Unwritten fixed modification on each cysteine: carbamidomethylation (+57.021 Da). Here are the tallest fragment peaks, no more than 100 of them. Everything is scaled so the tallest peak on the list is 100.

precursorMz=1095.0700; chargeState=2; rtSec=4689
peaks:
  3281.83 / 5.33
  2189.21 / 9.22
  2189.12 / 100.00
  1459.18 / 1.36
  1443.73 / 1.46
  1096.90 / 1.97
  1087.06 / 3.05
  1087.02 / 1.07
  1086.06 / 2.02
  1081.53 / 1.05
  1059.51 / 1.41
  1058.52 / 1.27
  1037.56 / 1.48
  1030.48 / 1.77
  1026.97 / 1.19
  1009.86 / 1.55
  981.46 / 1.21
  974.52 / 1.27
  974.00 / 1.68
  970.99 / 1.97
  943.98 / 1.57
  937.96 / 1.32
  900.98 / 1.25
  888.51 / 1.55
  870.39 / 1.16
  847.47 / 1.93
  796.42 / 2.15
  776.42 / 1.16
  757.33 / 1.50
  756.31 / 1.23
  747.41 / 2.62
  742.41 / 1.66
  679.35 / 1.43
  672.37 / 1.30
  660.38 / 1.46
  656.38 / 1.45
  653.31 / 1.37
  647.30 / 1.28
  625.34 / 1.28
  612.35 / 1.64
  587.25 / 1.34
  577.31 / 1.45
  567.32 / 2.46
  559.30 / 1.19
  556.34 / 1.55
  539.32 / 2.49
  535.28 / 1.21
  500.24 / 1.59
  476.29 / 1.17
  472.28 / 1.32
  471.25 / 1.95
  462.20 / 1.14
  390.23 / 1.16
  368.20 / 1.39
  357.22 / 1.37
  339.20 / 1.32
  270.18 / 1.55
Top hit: DKLNLYVYEYLYHIGASK [0.90]
Modified residues: none
Monoisotopic mass: 2188.1205 Da
Mass error: +2.3 ppm
Residues whose order the peaks leave open: K2-L3, L5-Y6, V7-Y10, L11-Y12, H13-K18
Assignments: 612.35 [y(6)] | 888.51 [y(8)] | 1037.56 [y(17)(2+)] | 357.22 [b(3)] | 471.25 [b(4)] | 747.41 [b(6)] | 339.20 [b(3)-H2O] | 567.32 [b(5)-NH3] | 1086.06 [precursor-H2O(2+)]

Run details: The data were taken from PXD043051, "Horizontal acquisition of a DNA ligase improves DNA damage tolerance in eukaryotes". Sample: Adineta vaga. Experimental condition: material: whole animal soluble protein extract. Proteins were digested with trypsin. The experiment used timsTOF Pro as its mass spectrometer.